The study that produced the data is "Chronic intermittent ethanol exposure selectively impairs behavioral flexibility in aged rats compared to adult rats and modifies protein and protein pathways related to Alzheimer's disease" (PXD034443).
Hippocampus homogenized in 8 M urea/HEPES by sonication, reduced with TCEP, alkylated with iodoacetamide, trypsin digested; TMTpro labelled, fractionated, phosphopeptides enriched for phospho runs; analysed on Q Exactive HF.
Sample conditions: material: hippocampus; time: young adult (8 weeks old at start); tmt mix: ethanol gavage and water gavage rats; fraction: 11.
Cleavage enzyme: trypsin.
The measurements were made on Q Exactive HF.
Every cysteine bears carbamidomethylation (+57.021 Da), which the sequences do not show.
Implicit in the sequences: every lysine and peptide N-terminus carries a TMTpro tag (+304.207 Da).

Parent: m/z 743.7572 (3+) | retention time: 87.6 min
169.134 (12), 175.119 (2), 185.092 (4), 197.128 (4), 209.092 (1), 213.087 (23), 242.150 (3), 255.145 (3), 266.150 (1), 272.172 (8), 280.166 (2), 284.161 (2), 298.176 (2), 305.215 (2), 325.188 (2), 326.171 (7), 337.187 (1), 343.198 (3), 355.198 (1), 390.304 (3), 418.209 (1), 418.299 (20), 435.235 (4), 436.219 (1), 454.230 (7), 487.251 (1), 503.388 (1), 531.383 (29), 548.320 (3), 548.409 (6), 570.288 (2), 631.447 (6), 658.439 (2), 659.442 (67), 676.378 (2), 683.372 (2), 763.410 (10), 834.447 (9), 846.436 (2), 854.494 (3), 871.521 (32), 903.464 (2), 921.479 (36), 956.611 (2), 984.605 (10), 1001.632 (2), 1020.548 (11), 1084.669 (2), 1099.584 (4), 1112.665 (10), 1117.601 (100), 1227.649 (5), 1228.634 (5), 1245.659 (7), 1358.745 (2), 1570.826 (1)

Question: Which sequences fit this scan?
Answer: LLQPDLQPVSASQLYPR (high)

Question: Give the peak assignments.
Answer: 169.134 (internal-PV-CO), 175.119 (y1), 185.092 (internal-PD-CO), 197.128 (internal-PV), 213.087 (internal-PD), 242.150 (internal-LQ), 255.145 (y2-NH3), 266.150 (y4-NH3²⁺), 272.172 (y2), 284.161 (internal-PVS), 305.215 (tag ion), 325.188 (internal-QPV), 326.171 (internal-PDL), 355.198 (internal-PVSA), 390.304 (a1), 418.209 (y3-NH3), 418.299 (b1), 435.235 (y3), 454.230 (internal-LQPD), 503.388 (a2), 531.383 (b2), 548.320 (y4), 570.288 (internal-PVSASQ), 631.447 (a3), 659.442 (b3), 676.378 (y5), 763.410 (y6), 834.447 (y7), 854.494 (b5-NH3), 871.521 (b5), 903.464 (y8-H2O), 921.479 (y8), 956.611 (a6), 984.605 (b6), 1020.548 (y9), 1084.669 (a7), 1099.584 (y10-H2O), 1112.665 (b7), 1117.601 (y10), 1227.649 (y11-H2O), 1228.634 (y11-NH3), 1245.659 (y11), 1358.745 (y12), 1570.826 (y14)

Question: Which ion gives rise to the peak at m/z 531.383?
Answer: It is b2 at m/z 531.383: the first 2 residues (LL), charge 1+.